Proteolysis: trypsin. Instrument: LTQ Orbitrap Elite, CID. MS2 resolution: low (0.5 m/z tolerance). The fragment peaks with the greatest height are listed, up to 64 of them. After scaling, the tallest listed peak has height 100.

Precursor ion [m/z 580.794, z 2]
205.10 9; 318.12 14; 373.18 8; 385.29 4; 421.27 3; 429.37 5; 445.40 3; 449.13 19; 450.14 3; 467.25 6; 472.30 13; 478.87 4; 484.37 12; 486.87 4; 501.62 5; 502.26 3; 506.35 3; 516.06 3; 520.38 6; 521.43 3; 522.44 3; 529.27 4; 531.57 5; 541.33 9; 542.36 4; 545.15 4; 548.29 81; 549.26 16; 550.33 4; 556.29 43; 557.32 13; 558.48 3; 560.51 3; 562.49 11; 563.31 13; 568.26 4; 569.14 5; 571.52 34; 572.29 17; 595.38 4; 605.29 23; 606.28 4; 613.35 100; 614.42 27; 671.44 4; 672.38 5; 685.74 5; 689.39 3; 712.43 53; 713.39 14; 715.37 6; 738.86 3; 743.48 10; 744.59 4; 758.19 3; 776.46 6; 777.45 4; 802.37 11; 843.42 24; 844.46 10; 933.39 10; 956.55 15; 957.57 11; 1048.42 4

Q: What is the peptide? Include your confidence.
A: GM(+15.99)LMVGPPGTGK (confident)

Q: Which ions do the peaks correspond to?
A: 556.29 y6, 613.35 y7, 712.43 y8, 843.42 y9, 956.55 y10, 478.87 y10^2, 205.10 b2, 318.12 b3, 449.13 b4, 548.29 b5, 605.29 b6, 595.38 y7-18, 421.27 a4, 520.38 a5, 571.52 precursor-18^2, 450.14 b4+i, 549.26 b5+i, 557.32 y6+i, 606.28 b6+i, 614.42 y7+i, 713.39 y8+i, 844.46 y9+i, 957.57 y10+i

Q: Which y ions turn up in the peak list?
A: y6, y7, y8, y9 and y10.

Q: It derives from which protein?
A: ATP-dependent zinc metalloprotease FtsH (ftsH, A0A9P3YRT0), residues 198 to 209 (other genes whose proteins hold it: 2).

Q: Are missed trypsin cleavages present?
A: None.

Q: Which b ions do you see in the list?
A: b2, b3, b4, b5 and b6.